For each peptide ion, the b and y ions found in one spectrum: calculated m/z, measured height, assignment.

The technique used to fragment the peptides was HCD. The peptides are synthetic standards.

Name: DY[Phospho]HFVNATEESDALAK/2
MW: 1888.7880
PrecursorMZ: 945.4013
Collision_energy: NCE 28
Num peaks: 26
147.113 25 y1
218.150 38 y2
331.234 24 y3
402.271 38 y4
496.123 92 b3
604.330 22 y6
643.191 81 b4
643.740 9 b10^2
733.373 11 y7
742.260 78 b5
744.769 13 b12^2
766.373 69 y14^2
780.288 9 b13^2
856.303 12 b6
862.415 11 y8
887.888 21 y15^2
927.340 31 b7
963.463 29 y9
1028.387 10 b8
1034.500 31 y10
1148.543 100 y11
1247.611 62 y12
1394.680 58 y13
1559.569 24 b13
1672.653 10 b14
1743.690 9 b15

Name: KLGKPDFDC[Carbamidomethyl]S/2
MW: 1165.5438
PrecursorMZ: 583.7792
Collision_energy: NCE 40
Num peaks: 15
106.050 32 y1
242.186 24 b2
266.081 100 y2
299.208 28 b3
381.107 8 y3
393.729 4 b7^2
427.303 60 b4
451.243 20 b8^2
528.176 8 y4
639.382 16 b6
740.256 84 y6
786.451 12 b7
868.351 8 y7
901.478 20 b8
925.372 28 y8

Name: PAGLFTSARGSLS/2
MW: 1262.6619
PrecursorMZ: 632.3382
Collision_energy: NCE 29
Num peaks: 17
169.097 32 b2
226.119 37 b3
339.203 40 b4
451.248 3 b9^2
486.271 11 b5
519.289 5 y5
523.275 11 b11^2
579.817 9 b12^2
587.319 3 b6
590.326 8 y6
677.358 30 y7
778.405 56 y8
925.474 100 y9
1038.558 16 y10
1045.542 4 b11
1095.579 82 y11
1166.616 38 y12

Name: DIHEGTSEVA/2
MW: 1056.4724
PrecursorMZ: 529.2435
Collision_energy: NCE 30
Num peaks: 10
189.123 24 y2
229.118 2 b2
366.177 11 b3
435.185 6 b8^2
495.220 14 b4
552.241 5 b5
653.289 17 b6
740.321 11 b7
869.364 100 b8
968.432 7 b9